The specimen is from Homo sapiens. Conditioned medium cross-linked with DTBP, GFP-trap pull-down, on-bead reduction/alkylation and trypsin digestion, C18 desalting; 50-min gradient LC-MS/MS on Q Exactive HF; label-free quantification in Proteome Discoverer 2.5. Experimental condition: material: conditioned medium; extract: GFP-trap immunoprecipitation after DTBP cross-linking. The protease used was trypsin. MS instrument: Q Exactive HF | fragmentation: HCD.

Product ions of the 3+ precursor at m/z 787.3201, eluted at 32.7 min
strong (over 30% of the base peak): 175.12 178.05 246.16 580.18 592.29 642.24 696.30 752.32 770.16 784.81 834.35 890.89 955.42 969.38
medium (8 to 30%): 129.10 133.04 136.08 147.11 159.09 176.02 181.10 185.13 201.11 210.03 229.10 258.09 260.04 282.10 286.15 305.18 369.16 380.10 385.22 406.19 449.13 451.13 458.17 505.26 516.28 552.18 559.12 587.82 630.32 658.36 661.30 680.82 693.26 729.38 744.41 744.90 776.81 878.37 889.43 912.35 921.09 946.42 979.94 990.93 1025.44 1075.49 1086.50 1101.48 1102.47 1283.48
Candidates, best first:
* MPC(+47.98)AELVREPGC(+57.02)GC(+57.02)C(+57.02)SVC(+57.02)AR	probable
Modified residues: trioxidation on C3, carbamidomethylation on C12, carbamidomethylation on C14, carbamidomethylation on C15 and carbamidomethylation on C18; Share of listed intensity explained: 56%; Cleavages seen: 15 of 19; Source protein: Insulin-like growth factor-binding protein 2 (IGFBP2, P18065); Neutral mass: 2358.938 Da
Peak assignments: 133.04 imm C(cam), 175.12 y1, 201.11 a2, 229.10 b2, 246.16 y2, 286.15 int(RE), 380.10 b3, 385.22 int(VRE), 406.19 y3, 449.13 int(PC(+47.98)AE), 451.13 b4, 505.26 y4, 552.18 a5, 580.18 b5, 592.29 y5, 642.24 y11²⁺, 693.26 b6, 752.32 y6, 784.81 y13²⁺, 834.35 y14²⁺, 890.89 y15²⁺, 912.35 y7, 955.42 y16²⁺, 969.38 y8, 990.93 y17²⁺, 1283.48 y11